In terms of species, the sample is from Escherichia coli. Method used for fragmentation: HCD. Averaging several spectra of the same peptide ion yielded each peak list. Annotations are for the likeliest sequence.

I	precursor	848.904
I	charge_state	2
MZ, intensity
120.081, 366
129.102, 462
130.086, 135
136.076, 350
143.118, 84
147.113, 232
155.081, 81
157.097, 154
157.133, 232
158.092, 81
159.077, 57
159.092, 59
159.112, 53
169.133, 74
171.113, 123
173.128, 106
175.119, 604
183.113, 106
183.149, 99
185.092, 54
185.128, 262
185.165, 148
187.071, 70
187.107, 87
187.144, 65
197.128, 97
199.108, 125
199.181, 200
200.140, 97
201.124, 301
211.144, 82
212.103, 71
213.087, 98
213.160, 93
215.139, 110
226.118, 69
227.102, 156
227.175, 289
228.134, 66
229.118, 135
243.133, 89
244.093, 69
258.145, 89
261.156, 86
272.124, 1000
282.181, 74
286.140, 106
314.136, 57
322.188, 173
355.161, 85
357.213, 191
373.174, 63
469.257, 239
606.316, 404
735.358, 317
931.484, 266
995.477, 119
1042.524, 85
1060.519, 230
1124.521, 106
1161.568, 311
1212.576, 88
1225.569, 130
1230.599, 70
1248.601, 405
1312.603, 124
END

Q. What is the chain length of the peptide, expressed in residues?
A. 14 residues long.

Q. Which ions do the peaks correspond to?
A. {"175.119": "y1", "322.188": "y2", "469.257": "y3", "606.316": "y4", "735.358": "y5", "995.477": "y7", "1124.521": "y8", "1225.569": "y9", "1312.603": "y10", "157.097": "b2", "272.124": "b3", "158.092": "y1-NH3", "931.484": "y7-CH4SO", "1060.519": "y8-CH4SO", "1161.568": "y9-CH4SO", "1248.601": "y10-CH4SO", "129.102": "a2", "286.140": "internal GDL", "373.174": "internal GDLS", "120.081": "imm(F)"}

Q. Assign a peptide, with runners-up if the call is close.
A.
  VGDLSTEM[Oxidation]IEHFFR, very high, 99%

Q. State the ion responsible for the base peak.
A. The identity of the m/z 272.124 peak is b3: the first 3 residues (VGD), charge 1+.

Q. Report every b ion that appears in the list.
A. b2 and b3.

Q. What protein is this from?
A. Histidine biosynthesis bifunctional protein HisB (hisB, P06987), residues 290 to 303.

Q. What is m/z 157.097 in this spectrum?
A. The ion b2 accounts for m/z 157.097: the first 2 residues (VG), charge 1+.